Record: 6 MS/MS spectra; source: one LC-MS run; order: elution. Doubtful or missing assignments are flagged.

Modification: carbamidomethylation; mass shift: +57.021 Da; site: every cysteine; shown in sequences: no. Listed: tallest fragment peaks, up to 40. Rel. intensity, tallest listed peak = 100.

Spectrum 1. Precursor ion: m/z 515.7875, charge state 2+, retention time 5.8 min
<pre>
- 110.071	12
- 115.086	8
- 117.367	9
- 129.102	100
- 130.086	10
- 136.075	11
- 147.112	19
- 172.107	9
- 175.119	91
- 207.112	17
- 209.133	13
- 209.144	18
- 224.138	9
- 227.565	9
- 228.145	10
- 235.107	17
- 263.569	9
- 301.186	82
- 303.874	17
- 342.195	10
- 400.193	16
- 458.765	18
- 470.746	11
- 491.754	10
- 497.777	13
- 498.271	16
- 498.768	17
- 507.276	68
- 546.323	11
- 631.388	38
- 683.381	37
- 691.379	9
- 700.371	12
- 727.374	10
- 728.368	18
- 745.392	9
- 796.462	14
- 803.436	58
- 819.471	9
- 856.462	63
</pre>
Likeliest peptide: no peptide assigned

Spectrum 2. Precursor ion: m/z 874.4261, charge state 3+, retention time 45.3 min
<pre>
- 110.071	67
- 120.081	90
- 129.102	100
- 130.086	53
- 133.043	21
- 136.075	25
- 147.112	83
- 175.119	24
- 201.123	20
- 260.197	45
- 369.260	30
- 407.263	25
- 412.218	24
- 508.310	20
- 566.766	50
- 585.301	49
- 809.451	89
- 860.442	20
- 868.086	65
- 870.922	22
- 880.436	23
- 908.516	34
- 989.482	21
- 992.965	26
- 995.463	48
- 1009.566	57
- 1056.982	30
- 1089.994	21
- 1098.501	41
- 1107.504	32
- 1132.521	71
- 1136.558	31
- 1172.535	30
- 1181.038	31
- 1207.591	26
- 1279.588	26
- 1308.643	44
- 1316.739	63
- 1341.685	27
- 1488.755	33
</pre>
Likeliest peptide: not identified

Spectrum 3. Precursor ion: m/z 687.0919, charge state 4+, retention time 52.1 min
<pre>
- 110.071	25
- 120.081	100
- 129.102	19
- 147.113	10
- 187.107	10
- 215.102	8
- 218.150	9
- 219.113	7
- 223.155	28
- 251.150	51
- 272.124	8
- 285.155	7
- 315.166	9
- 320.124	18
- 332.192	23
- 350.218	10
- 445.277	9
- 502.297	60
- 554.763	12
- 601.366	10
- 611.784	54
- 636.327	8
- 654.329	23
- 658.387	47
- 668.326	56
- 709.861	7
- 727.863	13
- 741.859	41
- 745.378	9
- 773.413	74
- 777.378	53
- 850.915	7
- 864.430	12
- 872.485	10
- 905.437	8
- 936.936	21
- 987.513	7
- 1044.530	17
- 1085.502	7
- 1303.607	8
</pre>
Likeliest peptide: no confident match

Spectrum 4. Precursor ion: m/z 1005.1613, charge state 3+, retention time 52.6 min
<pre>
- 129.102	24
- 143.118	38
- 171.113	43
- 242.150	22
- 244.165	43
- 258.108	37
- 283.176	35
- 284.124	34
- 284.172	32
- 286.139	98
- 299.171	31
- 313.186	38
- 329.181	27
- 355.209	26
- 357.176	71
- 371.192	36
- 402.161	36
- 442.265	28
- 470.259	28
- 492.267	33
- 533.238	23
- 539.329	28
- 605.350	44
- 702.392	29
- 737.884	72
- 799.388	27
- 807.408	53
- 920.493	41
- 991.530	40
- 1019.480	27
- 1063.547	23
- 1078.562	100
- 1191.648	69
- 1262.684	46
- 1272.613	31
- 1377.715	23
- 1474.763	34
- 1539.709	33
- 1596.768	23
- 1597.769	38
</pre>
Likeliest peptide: unassigned

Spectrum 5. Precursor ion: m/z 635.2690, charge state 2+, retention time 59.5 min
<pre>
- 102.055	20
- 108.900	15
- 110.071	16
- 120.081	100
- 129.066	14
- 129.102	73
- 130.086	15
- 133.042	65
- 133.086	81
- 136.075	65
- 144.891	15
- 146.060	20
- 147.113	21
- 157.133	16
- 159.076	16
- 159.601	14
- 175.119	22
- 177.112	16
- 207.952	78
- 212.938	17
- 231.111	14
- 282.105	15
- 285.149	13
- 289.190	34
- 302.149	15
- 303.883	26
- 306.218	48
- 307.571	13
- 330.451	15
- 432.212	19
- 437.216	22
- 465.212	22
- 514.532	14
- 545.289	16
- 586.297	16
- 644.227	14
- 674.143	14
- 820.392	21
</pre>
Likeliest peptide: unknown

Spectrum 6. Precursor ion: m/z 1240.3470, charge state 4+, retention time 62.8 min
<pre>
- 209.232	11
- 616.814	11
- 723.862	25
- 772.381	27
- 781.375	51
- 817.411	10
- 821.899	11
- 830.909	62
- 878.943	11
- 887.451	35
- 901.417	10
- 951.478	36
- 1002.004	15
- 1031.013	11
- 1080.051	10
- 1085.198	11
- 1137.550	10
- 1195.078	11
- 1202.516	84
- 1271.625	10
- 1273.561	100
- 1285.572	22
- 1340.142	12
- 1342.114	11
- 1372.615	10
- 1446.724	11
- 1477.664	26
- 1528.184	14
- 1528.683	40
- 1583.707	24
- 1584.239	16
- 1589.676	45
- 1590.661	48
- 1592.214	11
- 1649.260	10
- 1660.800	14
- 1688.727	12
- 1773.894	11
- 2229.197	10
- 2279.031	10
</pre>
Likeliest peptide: unidentified

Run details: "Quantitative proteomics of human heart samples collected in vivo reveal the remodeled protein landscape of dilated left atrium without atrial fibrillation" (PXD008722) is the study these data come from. Sample source (organism): Homo sapiens. Digestion enzyme: trypsin. How were the spectra acquired? On Q Exactive, using HCD.